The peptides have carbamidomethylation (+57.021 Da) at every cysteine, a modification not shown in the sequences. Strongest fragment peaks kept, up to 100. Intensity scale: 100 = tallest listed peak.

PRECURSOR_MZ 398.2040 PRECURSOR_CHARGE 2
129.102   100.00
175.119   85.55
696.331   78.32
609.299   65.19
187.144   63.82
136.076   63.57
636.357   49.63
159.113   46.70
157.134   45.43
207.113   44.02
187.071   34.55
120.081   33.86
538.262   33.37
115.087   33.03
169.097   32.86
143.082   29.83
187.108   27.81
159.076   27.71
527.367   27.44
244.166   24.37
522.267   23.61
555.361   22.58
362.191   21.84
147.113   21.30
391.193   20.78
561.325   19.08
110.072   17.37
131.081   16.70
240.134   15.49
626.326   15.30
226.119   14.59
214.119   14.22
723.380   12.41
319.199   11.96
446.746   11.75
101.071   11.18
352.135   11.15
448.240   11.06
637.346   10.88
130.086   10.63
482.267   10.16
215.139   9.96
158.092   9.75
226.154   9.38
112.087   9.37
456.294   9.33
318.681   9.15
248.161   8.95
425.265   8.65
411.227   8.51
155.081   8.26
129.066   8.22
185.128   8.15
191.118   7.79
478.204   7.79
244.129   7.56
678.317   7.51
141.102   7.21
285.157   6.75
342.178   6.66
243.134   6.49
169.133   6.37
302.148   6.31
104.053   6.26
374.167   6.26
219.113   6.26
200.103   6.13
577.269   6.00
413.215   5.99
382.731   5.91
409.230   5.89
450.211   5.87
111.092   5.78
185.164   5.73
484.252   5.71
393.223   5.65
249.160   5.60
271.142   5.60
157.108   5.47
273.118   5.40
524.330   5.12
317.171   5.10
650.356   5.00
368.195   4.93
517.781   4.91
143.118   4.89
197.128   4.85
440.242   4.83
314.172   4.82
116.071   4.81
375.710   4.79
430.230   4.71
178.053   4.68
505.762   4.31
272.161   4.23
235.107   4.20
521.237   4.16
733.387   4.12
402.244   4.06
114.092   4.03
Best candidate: VSAFTDR [confident, 99%]
Molecular formula: C34H54N10O12 | Precursor error: +1.5 ppm | Share of listed intensity explained: 30% | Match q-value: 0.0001 | Observed mass: 794.393 Da
What each peak is:
112.087  imm(R-NH3)
120.081  imm(F)
157.108  y1-H2O
158.092  y1-NH3
159.113  a2
169.097  b2-H2O
175.119  y1
187.108  b2
240.134  b3-H2O
273.118  y2-NH3
374.167  y3-NH3
391.193  y3
521.237  y4-NH3
538.262  y4
609.299  y5
678.317  y6-H2O
696.331  y6

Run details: The sample analysed here came from Chlamydomonas reinhardtii. Sample conditions: strain: 21gr (CC-1690, mt+); genotype: wild type; material: cilia. The protein sample was treated with trypsin for digestion. Fragmentation by HCD; spectra measured on Q Exactive HF.